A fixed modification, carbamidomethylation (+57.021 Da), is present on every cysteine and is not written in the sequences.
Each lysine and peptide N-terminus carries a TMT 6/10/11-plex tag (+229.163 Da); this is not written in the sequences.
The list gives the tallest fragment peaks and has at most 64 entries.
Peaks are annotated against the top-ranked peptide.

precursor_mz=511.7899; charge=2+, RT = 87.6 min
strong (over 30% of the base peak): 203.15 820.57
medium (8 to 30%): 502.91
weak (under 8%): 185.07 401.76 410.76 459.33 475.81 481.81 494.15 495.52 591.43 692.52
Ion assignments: 203.15 [y2], 591.43 [b3], 692.52 [b4], 820.57 [b5], 502.91 [prec-H2O^2+]
Top hit: ITFTQPS
Reliability: secure
Modified residues: only the fixed ones
Molecular formula: C44[13C]4H76N9[15N]O14
Monoisotopic mass: 1021.5647 Da
Error: +0.5 ppm
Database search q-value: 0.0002
Protein: Structural maintenance of chromosomes protein 5 (SMC5, Q8IY18)
Residues: 1095-1101
Organism: Homo sapiens

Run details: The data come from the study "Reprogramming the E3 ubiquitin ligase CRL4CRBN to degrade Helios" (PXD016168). The sample was taken from Homo sapiens. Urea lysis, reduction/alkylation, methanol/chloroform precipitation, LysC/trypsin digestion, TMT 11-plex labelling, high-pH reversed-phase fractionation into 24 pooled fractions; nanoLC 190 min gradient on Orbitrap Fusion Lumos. Experimental condition: run type: fraction series; strain: Jurkat; material: cells; health: T-cell acute lymphoblastic leukemia cell line; time: 4 hours; tmt channels: vehicle (DMSO) x3, ALV1 1 µM, ALV2 1 µM; fraction: 21. The protease here was trypsin. Which instrument and fragmentation? Orbitrap Fusion Lumos and CID. Fragment tolerance: 0.5 m/z.